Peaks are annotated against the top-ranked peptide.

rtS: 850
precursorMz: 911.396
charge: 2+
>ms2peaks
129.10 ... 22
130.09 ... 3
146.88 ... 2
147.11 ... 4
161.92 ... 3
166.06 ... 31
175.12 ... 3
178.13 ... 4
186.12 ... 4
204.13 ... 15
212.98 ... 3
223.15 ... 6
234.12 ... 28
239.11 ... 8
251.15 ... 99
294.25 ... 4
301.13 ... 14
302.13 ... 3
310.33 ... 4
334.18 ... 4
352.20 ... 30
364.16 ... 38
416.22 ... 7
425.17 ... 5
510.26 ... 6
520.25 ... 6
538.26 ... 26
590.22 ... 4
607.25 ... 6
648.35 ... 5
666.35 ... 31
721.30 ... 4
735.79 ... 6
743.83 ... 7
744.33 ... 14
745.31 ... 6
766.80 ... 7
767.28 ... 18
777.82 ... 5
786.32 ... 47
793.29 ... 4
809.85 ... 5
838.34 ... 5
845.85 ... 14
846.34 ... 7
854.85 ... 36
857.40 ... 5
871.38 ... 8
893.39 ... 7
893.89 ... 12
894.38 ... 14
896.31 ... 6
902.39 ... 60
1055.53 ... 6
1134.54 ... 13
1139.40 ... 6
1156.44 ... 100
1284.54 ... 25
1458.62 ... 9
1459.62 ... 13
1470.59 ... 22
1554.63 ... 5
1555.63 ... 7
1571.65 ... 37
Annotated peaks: no ion series assigned
Proposed sequence: unassigned

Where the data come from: Source organism: Homo sapiens. Sample conditions: strain: K562; treatment: none (nuclear proteome); extract: nuclear extract, FASP digest; method: label-free, SAX fractionation; fraction: SAX pH 8. Proteins were subjected to digestion with trypsin. The fragmentation method was HCD.